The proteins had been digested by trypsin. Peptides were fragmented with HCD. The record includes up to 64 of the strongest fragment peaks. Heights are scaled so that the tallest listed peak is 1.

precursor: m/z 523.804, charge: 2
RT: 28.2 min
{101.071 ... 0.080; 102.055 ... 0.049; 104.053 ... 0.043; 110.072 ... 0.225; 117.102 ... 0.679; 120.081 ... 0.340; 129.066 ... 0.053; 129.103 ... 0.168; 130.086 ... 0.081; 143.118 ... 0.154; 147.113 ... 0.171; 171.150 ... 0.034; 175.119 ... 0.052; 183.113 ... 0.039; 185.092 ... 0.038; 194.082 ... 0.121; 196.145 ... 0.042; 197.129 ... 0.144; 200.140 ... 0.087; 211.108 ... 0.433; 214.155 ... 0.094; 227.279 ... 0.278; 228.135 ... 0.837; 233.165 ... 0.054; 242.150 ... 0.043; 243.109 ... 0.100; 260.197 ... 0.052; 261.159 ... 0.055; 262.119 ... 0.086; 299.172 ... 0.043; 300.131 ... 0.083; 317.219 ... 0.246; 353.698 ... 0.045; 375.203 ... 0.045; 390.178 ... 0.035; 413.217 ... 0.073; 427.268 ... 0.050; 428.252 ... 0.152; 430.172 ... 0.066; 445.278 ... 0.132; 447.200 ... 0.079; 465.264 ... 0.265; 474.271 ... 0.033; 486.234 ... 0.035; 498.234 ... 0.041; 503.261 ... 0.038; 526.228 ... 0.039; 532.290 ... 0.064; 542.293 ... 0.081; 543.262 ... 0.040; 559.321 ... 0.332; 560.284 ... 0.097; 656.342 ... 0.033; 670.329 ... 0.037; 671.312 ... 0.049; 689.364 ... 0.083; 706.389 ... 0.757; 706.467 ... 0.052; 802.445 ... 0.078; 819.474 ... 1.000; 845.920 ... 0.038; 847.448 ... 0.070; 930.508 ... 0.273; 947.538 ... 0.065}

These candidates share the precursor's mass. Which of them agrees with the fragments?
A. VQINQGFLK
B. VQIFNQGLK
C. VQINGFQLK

Candidate B.

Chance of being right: 0.99
Peak annotations: y1 (147.113), y2 (260.197), y3 (317.219), y4 (445.278), y5 (559.321), y6 (706.389), y6^2 (353.698), y7 (819.474), y8 (947.538), y8^2 (474.271), b2 (228.135), y1-H2O (129.103), y1-NH3 (130.086), y4-H2O (427.268), y4-NH3 (428.252), y5-NH3 (542.293), y6-NH3 (689.364), y7-NH3 (802.445), y8-NH3 (930.508), b2-NH3 (211.108), a2 (200.140), QI-CO internal (214.155), IF-CO internal (233.165), QI internal (242.150), NQ internal (243.109), IF internal (261.159), FN internal (262.119), QGL internal (299.172), NQG internal (300.131), IFN internal (375.203), FNQ internal (390.178), NQGL internal (413.217), FNQG internal (447.200), QIFN internal (503.261), imm(Q) (101.071), imm(F) (120.081)